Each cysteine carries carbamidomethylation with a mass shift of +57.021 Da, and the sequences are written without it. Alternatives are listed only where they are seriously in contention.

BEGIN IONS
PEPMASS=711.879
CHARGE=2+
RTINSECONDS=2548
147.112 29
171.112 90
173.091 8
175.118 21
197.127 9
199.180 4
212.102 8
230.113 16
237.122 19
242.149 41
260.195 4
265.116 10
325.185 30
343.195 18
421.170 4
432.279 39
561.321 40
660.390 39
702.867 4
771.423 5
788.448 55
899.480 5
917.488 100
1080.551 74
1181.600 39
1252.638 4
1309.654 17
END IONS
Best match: LGATYEQVETAIK 0.99
Mods: none | Chemical formula: C63H103N15O22 | Calculated mass: 1421.7402 Da | Observed mass: 1421.743 Da
Fragment matches: 147.112 = y1 | 171.112 = b2 | 173.091 = int. AT | 212.102 = int. GAT-H2O | 230.113 = int. GAT | 237.122 = int. TY-CO | 242.149 = b3 | 260.195 = y2 | 265.116 = int. TY | 325.185 = b4-H2O | 343.195 = b4 | 421.170 = int. YEQ | 432.279 = y4 | 561.321 = y5 | 660.390 = y6 | 702.867 = prec-H2O++ | 771.423 = y7-NH3 | 788.448 = y7 | 899.480 = y8-H2O | 917.488 = y8 | 1080.551 = y9 | 1181.600 = y10 | 1252.638 = y11 | 1309.654 = y12

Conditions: Recorded for this sample: organism: Homo sapiens; material: dental calculus (ancient). Proteins were cut into peptides with trypsin. The spectra were recorded on Q Exactive HF.